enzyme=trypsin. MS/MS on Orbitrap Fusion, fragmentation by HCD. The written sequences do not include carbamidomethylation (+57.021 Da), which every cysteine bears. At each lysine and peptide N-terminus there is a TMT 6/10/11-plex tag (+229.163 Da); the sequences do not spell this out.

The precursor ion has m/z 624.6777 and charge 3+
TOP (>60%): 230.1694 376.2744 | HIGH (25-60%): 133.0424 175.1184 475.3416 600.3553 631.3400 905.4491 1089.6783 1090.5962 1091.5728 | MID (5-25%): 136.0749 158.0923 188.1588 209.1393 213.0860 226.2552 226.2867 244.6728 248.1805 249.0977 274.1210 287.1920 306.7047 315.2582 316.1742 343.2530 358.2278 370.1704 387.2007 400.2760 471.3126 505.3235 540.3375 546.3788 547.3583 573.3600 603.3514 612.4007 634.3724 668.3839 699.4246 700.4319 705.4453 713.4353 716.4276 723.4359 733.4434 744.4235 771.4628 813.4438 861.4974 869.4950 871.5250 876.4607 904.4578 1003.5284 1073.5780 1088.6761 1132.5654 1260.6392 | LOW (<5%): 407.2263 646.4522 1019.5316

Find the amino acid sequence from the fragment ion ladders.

The precursor at m/z 624.6777 with charge 3+ has a neutral mass of 1871.011 Da.

For the y series, read from the C-terminus and start from water plus a proton (19.018):
y1 376.2744: +357.2566 = K(+229.16)
y2 475.3416: +99.0672 = V
y3 612.4007: +137.0591 = H
y5 869.4950: +257.0943 = a gap consistent with C(+57.02) + P, or E + Q
Interval from the last y ion to the full peptide (MH+): 1002.52 = a gap of unknown composition

The b series goes from the N-terminus, and its starting value is a proton (1.007):
b1 358.2278: +357.2205 = Q with the terminal +229.16
b2 471.3126: +113.0848 = L/I
b3 631.3400: +160.0274 = C(+57.02)
b4 744.4235: +113.0835 = L/I
b5 904.4578: +160.0343 = C(+57.02)
b6 1003.5284: +99.0706 = V
b7 1132.5654: +129.0370 = E
b8 1260.6392: +128.0738 = Q
From the final b ion to the full peptide (MH+, water subtracted): 593.37 = a gap of unknown composition

The sequence assigned to this spectrum is QLCLCVEQHVK, and its computed mass is 1871.016 Da. The mass differences alone cannot distinguish L from I.

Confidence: almost certain, 99%
Assignments:
133.0424	Imm-C(cam)
230.1694	tag ion
306.7047	y3++
358.2278	b1
376.2744	y1
471.3126	b2
475.3416	y2
603.3514	a3
612.4007	y3
631.3400	b3
716.4276	a4
723.4359	y4-NH3
744.4235	b4
869.4950	y5
876.4607	a5
904.4578	b5
1003.5284	b6
1132.5654	b7
1260.6392	b8